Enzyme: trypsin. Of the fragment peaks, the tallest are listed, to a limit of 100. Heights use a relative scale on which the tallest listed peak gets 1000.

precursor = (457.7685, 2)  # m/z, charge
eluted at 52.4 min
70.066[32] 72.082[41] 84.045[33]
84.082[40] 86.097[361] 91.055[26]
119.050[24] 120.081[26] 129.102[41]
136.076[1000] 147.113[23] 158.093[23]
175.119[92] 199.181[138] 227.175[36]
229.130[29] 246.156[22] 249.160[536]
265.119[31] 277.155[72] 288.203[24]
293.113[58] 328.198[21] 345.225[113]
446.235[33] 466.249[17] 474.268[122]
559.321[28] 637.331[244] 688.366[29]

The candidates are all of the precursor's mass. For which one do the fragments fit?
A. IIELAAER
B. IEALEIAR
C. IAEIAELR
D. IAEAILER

A, sequence IIELAAER.

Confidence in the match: 95%
Ion assignments: 175.12: y1 +R; 446.24: y4 +AAE; 559.32: y5 +L; 688.37: y6 +E; 227.18: b2 +II; 158.09: y1-NH3; 199.18: a2; 84.05: immonium E-H2O; 86.10: immonium L/I